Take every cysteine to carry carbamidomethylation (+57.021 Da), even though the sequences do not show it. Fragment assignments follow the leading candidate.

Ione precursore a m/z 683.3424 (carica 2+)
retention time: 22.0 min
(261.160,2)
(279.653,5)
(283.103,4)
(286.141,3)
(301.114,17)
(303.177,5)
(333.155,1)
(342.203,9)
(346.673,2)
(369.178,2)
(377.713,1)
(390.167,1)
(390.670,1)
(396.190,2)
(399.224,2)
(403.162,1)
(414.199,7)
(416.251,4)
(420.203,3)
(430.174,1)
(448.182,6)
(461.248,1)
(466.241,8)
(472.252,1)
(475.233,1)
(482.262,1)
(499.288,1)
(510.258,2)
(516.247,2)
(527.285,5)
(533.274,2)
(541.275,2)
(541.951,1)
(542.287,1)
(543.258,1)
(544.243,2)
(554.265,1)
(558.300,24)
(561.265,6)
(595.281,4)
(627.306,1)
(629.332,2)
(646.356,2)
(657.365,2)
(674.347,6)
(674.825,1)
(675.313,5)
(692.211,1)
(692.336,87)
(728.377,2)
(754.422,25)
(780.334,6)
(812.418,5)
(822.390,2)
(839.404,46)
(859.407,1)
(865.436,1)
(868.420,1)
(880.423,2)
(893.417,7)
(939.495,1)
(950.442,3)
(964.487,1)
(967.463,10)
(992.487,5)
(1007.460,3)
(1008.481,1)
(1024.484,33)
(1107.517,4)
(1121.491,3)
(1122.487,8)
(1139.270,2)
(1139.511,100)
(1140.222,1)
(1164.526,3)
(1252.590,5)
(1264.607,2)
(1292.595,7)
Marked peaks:
  303.177 y2
  466.241 y3
  595.281 y4
  692.336 y5
  346.673 y5++
  839.404 y6
  420.203 y6++
  967.463 y7
  1024.484 y8
  1139.511 y9
  1252.590 y10
  342.203 b3
  399.224 b4
  527.285 b5
  674.347 b6
  675.313 y5-NH3
  950.442 y7-NH3
  475.233 y7-H2O++
  1007.460 y8-NH3
  1121.491 y9-H2O
  1122.487 y9-NH3
  510.258 b5-NH3
  499.288 a5
  646.356 a6
  674.825 p-NH3++
  286.141 int IDG
  301.114 int DGQ
  333.155 int GQF
  390.167 int PEY
  414.199 int IDGQ
  448.182 int DGQF
Peptide: LIDGQFPEYQR (firm)
Molecular formula: C62H92N16O19 | Precursor error: -1.6 ppm | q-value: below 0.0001 | Protein's organism: Myxococcus xanthus | Measured neutral mass: 1364.670 Da

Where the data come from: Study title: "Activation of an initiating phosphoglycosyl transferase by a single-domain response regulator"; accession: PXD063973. The sample was sourced from Myxococcus xanthus DK 1622. Conditions of this sample: strain: DK1622 background; material: cells. Peptides were generated by digestion with trypsin. Fragmentation was carried out by HCD, with Orbitrap Exploris 480 as the instrument.